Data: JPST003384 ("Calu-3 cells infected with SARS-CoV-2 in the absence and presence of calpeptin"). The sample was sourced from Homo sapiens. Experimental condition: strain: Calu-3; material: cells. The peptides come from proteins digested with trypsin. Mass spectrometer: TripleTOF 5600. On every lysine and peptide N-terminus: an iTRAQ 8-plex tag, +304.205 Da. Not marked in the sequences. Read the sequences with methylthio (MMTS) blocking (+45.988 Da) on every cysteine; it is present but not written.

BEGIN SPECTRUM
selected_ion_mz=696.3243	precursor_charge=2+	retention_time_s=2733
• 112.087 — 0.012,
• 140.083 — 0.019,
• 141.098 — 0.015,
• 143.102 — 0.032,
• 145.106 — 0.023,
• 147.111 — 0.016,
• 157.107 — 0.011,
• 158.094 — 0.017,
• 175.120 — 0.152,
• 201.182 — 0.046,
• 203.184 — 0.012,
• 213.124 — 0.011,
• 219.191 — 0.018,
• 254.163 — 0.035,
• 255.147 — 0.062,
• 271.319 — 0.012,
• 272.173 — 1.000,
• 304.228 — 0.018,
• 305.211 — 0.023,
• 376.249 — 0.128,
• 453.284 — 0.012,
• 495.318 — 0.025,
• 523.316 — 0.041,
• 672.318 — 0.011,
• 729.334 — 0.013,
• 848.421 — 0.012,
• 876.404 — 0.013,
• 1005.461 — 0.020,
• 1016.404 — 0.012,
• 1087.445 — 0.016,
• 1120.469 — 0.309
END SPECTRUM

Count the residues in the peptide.
9 residues in total.

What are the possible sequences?
  AFCGFEDPR [99%]

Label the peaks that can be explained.
imm. R-NH3 112.087, y1-H2O 157.107, y1-NH3 158.094, y1 175.120, y2-H2O 254.163, y2-NH3 255.147, y2 272.173, tag ion 305.211, b1 376.249, a2 495.318, b2 523.316, b3 672.318, b4 729.334, b5 876.404, b6 1005.461, y8 1016.404, b7 1120.469

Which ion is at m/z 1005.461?
m/z 1005.461 is labelled b6, which refers to the first 6 residues (AFCGFE), charge 1+.

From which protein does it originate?
Plectin (PLEC, Q15149), residues 4492 to 4500.